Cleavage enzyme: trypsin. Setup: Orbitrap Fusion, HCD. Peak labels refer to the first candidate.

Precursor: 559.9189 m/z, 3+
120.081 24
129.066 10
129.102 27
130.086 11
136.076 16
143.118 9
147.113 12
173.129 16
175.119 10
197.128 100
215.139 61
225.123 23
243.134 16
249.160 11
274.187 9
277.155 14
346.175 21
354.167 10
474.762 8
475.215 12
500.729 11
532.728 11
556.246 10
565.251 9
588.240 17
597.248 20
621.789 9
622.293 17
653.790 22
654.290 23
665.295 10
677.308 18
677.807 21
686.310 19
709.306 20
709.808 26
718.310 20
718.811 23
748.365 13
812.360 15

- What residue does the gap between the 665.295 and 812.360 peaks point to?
  Observed 147.065, residue mass 147.068, matched to phenylalanine (F).

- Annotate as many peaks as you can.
  147.11 = y1 +K, 665.30 = y6, 812.36 = y7 +F, 475.22 = y8^2 +H, 532.73 = y9^2 +D, 597.25 = y10^2 +E, 653.79 = y11^2 +L, 718.31 = y12^2 +E, 243.13 = b2 +EI, 129.10 = y1-H2O, 130.09 = y1-NH3, 748.37 = y7-CH4SO, 500.73 = y9-CH4SO^2, 565.25 = y10-CH4SO^2, 588.24 = y10-H2O^2, 621.79 = y11-CH4SO^2, 686.31 = y12-CH4SO^2, 709.31 = y12-H2O^2, 225.12 = b2-H2O, 354.17 = b3-H2O, 215.14 = a2, 129.07 = int(GA), 120.08 = imm. F, 654.29 = y11^2 iso1, 709.81 = y12-H2O^2 iso1, 718.81 = y12^2 iso1

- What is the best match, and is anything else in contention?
  EIELEDHFENM(+15.99)GAK (99%)

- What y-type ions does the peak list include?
  y1, y6, y7, y8, y9, y10, y11 and y12.

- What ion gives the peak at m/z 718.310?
  The identity of the m/z 718.310 peak is y12^2: the last 12 residues (ELEDHFENMGAK), charge 2+.

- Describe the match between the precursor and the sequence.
  Calculated m/z: 559.9190; error: -0.2 ppm.

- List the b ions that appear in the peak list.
  b2.